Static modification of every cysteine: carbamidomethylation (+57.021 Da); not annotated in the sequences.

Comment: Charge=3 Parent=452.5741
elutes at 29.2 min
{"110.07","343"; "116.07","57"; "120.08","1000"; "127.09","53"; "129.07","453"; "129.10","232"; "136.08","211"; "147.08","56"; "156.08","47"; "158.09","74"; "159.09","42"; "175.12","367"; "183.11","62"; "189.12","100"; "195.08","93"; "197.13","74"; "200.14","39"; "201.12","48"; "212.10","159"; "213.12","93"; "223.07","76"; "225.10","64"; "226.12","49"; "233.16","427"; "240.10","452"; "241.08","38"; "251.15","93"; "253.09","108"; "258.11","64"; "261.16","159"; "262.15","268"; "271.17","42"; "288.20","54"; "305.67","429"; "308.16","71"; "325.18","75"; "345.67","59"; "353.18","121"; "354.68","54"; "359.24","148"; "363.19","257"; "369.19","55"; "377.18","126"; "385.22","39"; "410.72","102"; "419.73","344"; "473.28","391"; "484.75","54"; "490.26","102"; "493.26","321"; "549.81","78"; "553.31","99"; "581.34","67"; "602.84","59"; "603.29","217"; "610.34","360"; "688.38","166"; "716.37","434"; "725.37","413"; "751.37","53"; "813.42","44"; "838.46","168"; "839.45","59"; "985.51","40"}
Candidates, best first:
1. EQLFLDHNALR (firm)
Mods: none
Molecular formula: C60H94N18O18
Calculated mass: 1354.6993 Da
Error: +0.8 ppm
Intensity explained: 62%
Bond coverage: 9 of 10
From protein: Platelet glycoprotein V (GP5, P40197)
Taxon: Homo sapiens
Precursor neutral mass: 1354.700 Da
Peak annotations: 110.07 [imm H]; 120.08 [imm F]; 158.09 [y1-NH3]; 175.12 [y1]; 225.10 [internal DH-CO]; 233.16 [internal LF-CO]; 240.10 [b2-H2O]; 241.08 [b2-NH3]; 253.09 [internal DH]; 258.11 [b2]; 261.16 [internal LF]; 271.17 [y2-NH3]; 288.20 [y2]; 305.67 [y5++]; 353.18 [b3-H2O]; 354.68 [y6-NH3++]; 359.24 [y3]; 363.19 [y6++]; 410.72 [y7-H2O++]; 419.73 [y7++]; 473.28 [y4]; 484.75 [y8-NH3++]; 493.26 [y8++]; 549.81 [y9++]; 610.34 [y5]; 725.37 [y6]; 838.46 [y7]; 985.51 [y8]

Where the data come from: This one is from Homo sapiens. These are HCD spectra.